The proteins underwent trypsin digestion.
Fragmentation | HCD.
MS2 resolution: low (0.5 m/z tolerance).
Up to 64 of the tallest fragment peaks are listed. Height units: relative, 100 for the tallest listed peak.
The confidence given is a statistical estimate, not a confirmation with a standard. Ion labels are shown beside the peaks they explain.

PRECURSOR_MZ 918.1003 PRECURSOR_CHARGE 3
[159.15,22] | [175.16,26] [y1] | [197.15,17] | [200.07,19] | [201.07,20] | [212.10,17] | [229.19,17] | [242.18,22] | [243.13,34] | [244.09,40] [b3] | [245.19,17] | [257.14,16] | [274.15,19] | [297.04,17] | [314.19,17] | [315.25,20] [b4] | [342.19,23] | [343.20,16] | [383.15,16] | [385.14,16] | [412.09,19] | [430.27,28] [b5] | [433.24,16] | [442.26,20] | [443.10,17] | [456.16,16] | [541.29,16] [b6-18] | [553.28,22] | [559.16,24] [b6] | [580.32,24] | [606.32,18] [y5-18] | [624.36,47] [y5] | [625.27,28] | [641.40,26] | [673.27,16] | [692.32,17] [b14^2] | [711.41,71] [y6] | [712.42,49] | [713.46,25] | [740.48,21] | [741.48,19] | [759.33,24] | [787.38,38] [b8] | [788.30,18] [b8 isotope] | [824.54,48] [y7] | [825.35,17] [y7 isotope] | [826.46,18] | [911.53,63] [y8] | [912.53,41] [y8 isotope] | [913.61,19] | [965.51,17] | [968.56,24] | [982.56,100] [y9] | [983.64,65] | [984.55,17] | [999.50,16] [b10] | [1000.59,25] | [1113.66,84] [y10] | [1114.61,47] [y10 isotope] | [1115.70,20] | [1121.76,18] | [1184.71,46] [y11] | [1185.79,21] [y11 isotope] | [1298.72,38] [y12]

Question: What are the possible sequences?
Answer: AGDADELDIVAQNAANAMASLSGTQYR
Estimated confidence: confident

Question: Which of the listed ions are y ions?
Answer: y1, y5, y6, y7, y8, y9, y10, y11 and y12.